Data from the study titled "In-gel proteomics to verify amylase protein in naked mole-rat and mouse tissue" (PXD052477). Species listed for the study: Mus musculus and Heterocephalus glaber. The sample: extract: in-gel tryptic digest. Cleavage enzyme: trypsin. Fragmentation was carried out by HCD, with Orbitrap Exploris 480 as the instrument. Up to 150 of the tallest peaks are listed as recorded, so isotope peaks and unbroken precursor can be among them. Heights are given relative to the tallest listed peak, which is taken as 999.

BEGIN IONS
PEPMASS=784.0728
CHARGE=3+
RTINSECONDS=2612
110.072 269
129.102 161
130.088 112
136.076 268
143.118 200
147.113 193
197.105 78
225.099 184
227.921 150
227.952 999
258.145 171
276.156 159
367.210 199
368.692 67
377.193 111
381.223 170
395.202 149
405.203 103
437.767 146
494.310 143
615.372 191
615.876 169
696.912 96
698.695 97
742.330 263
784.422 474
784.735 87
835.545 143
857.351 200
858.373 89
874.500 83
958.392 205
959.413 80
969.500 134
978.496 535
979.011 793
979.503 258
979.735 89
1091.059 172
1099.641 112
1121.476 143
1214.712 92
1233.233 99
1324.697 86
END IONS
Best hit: GISHPIRLILEYTN[Deamidated]SSYEEK (very high)
Modifications: deamidation on N14 | Backbone bonds with an ion: 12 of 19 | Protein's organism: Heterocephalus glaber | Measured neutral mass: 2349.197 Da
Matched peaks: 110.072 is immonium H, 129.102 is y(1)-18, 130.088 is y(1)-17, 136.076 is immonium Y, 143.118 is a(2), 147.113 is y(1), 197.105 is internal-SH-28, 225.099 is internal-SH, 258.145 is b(3), 276.156 is y(2), 367.210 is a(4), 377.193 is b(4)-18, 381.223 is b(7)^2, 395.202 is b(4), 405.203 is y(3), 437.767 is b(8)^2, 494.310 is b(9)^2, 615.372 is b(11)^2, 615.876 is b(11)^2 M+1, 696.912 is b(12)^2, 742.330 is y(6), 857.351 is y(7), 958.392 is y(8), 969.500 is y(16)-18^2, 978.496 is y(16)^2, 1121.476 is y(9)